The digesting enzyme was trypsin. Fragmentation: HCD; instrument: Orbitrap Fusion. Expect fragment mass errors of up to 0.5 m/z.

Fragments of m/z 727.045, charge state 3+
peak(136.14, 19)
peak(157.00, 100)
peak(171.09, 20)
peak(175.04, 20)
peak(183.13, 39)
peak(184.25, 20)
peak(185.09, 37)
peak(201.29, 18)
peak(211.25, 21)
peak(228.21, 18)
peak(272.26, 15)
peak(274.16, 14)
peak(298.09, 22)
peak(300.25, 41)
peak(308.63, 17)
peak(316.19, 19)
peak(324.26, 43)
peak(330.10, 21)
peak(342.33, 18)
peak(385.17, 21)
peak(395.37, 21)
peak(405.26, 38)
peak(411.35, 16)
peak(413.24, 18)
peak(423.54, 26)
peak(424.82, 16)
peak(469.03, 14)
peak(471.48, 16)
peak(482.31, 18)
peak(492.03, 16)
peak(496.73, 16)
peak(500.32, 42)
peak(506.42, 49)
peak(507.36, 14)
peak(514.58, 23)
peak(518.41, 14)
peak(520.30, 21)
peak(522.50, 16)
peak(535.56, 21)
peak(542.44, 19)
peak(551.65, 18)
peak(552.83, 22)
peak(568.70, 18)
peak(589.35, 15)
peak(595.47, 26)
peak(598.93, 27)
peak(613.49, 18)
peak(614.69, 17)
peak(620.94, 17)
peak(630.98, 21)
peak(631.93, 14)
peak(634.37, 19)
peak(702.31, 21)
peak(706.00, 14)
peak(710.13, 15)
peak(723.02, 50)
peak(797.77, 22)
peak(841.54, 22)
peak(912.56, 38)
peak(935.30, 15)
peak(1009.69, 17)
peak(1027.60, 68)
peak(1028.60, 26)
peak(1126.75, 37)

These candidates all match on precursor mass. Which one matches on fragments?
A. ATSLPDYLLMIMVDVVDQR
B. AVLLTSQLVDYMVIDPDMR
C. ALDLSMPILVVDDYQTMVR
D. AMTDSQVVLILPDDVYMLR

C, ALDLSMPILVVDDYQTMVR. Matched ions (b and y): 3 for A, 7 for B, 17 for C and 3 for D.

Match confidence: 99%
Peak assignments: 274.16 (y2), 405.26 (y3), 506.42 (y4), 912.56 (y7), 1027.60 (y8), 514.58 (y8^2), 1126.75 (y9), 185.09 (b2), 300.25 (b3), 500.32 (b5), 841.54 (b8), 395.37 (b4-H2O), 469.03 (b9-H2O^2), 518.41 (b10-H2O^2), 272.26 (a3), 613.49 (y10^2 or b6-H2O), 634.37 (y5 or b12^2), 136.14 (imm(Y)), 507.36 (y4 iso1), 1028.60 (y8 iso1)